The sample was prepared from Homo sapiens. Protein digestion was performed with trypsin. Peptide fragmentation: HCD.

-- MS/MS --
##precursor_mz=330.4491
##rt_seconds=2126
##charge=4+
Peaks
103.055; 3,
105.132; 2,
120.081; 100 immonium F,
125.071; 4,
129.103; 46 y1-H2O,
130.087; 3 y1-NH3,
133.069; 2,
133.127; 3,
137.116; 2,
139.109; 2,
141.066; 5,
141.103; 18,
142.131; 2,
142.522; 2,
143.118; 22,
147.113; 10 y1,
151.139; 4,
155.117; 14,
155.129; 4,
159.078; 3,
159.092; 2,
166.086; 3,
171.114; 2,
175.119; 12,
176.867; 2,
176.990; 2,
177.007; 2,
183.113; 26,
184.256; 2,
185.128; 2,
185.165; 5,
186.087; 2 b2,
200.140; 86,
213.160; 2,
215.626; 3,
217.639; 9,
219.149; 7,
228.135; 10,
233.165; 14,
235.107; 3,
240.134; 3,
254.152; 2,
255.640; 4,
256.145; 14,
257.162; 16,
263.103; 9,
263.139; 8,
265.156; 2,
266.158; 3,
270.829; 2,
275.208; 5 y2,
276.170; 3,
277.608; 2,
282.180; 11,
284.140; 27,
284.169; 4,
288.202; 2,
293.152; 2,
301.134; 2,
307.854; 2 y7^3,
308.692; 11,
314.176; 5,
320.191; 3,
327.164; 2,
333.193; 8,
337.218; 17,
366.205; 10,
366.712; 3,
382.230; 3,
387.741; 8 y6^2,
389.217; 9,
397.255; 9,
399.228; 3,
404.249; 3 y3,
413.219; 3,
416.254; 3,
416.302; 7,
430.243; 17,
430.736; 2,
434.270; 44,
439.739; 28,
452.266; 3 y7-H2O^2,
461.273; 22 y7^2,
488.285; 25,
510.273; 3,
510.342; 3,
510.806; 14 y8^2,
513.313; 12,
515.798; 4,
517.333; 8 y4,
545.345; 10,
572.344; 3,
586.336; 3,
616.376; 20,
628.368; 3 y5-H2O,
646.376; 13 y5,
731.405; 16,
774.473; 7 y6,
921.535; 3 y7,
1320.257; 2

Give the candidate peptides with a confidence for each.
ANLVFKEIEKK
How sure: 99%

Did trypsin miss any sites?
The peptide has 2, after K6 and K10.

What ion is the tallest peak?
For m/z 120.081, the assignment is immonium F: the immonium ion of phenylalanine.

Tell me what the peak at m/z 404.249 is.
It is y3 at m/z 404.249: the last 3 residues (EKK), charge 1+.